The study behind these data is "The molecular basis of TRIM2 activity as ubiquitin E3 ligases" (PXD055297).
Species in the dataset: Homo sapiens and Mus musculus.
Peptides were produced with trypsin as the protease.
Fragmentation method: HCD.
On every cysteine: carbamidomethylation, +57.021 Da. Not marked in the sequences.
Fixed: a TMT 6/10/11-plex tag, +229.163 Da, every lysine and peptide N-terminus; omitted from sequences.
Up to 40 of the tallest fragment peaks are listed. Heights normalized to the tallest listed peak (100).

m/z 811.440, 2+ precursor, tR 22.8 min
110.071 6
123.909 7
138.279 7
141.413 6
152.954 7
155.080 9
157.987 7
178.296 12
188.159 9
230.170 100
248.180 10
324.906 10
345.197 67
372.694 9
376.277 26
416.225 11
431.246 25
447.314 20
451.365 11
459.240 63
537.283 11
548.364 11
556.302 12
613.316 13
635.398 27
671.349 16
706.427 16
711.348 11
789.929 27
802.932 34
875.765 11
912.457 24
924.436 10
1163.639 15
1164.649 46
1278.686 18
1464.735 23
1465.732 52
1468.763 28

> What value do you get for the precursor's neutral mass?
Using (m/z − 1.00728) × 2, the mass is 1620.865 Da.

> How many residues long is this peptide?
12 residues long.

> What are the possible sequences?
{"DNPGTTTASTAK": "99%"}

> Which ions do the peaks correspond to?
230.170 intact tag, 345.197 b1, 376.277 y1, 431.246 a2, 447.314 y2, 459.240 b2, 548.364 y3, 556.302 b3, 613.316 b4, 635.398 y4, 706.427 y5, 802.932 p-NH3 2+, 1163.639 y10

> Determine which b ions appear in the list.
b1, b2, b3 and b4.

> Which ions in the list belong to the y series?
y1, y2, y3, y4, y5 and y10.